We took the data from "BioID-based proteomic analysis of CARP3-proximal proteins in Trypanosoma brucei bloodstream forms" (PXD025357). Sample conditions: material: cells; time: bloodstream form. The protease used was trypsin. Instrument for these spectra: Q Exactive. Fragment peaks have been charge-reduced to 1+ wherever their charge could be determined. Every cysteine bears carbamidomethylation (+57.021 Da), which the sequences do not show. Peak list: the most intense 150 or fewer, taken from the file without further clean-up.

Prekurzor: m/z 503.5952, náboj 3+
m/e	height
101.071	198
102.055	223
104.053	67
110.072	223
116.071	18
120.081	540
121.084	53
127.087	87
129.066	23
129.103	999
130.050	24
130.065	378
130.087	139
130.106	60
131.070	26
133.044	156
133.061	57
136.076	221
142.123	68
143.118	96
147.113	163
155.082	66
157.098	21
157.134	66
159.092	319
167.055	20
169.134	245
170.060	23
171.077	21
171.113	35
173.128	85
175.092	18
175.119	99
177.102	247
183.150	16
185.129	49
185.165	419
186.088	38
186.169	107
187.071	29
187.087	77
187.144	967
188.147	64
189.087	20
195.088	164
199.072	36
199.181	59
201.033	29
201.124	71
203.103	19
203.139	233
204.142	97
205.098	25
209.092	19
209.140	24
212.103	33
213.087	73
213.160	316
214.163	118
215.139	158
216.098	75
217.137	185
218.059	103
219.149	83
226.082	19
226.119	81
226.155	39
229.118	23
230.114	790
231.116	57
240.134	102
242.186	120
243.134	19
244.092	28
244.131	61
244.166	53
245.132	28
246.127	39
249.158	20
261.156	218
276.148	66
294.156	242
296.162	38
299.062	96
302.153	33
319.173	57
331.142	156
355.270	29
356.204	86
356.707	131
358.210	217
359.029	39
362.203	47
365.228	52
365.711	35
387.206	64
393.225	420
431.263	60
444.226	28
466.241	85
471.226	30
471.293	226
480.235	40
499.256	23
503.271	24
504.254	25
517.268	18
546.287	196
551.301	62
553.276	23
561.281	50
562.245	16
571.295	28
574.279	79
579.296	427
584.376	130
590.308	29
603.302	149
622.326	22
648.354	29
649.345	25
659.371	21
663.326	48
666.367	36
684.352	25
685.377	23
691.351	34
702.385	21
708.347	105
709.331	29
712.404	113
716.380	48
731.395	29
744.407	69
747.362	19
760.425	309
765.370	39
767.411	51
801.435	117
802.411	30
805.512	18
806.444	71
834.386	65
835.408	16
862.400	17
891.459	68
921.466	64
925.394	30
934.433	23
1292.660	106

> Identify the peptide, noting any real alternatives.
1. HGVVWEGCLLKPN	99%

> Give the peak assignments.
230.114 y2 | 393.225 b4 | 159.092 W immonium | 294.156 b3 | 471.293 y4 | 110.072 H immonium | 102.055 E immonium | 358.210 y3 | 195.088 b2 | 331.142 internal-GCL | 133.044 C(cam) immonium | 584.376 y5 | 801.435 y7 | 708.347 b6 | 213.087 y2-NH3 | 744.407 y6 | 276.148 b3-H2O | 387.206 internal-CLL | 231.116 y2 iso1 | 133.061 y1 | 365.228 a4 | 765.370 b7 | 212.103 y2-H2O | 925.394 b8 | 355.270 internal-LLK | 444.226 internal-GCLL | 747.362 b7-H2O

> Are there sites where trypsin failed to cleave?
No missed cleavages.

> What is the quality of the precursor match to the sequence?
m/z calculated: 503.5941. Resulting error: +2.1 ppm.

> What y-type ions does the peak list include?
y1, y2, y3, y4, y5, y6 and y7.

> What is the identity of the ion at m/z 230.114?
The m/z 230.114 peak is y2, meaning the last 2 residues (PN), charge 1+.